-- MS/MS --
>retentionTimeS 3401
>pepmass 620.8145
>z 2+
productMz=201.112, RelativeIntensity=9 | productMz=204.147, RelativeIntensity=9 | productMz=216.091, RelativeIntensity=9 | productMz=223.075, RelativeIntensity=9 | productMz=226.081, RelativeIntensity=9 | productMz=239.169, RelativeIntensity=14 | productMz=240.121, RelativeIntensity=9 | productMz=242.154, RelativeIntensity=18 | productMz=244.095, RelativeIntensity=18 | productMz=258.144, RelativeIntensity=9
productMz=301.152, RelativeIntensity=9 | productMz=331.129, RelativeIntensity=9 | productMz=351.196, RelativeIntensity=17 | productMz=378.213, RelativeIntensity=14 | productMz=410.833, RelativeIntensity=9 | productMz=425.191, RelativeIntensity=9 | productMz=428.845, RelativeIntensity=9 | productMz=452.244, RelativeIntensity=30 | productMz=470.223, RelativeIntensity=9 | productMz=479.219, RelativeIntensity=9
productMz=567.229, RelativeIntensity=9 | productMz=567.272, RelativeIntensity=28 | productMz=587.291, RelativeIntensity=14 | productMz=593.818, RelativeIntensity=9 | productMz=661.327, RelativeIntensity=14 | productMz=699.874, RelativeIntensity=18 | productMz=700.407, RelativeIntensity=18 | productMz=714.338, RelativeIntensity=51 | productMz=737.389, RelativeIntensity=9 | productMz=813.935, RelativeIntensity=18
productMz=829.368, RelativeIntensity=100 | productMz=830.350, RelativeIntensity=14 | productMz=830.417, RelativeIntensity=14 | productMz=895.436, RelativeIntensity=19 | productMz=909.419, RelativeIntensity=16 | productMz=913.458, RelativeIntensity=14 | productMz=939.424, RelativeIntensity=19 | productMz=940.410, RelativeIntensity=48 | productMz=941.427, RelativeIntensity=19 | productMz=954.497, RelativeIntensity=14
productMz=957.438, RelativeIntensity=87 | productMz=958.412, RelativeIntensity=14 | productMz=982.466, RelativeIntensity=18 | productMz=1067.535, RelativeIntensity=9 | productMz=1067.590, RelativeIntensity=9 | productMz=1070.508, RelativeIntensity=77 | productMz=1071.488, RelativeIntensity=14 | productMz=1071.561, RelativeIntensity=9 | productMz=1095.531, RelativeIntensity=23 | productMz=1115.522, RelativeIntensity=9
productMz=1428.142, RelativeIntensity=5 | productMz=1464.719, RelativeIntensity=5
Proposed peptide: AVIQDFDTFGK (99%)
Modifications: none; Calculated mass: 1239.6136 Da; Precursor error: +0.7 ppm; Cleavages seen: 7 of 10; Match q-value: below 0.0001; Protein's organism: Oncorhynchus mykiss; Neutral mass: 1239.614 Da; Stretches of unproven order: A1-V2, F9-K11
Labelled peaks: 351.196 -> y3+, 452.244 -> y4+, 470.223 -> y8-H2O++, 479.219 -> y8++, 567.272 -> y5+, 714.338 -> y6+, 829.368 -> y7+, 939.424 -> y8-H2O+, 940.410 -> y8-NH3+, 957.438 -> y8+, 1070.508 -> y9+

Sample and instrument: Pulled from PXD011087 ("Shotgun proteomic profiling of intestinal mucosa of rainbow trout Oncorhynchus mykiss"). The biological source of the sample is Oncorhynchus mykiss. Sample details: material: posterior intestinal mucosa; treatment: mock exposure (sterile tryptic soya broth); time: 3 days post exposure; extract: FASP tryptic digest. The digest was prepared with trypsin. The experiment used TripleTOF 5600 as its mass spectrometer.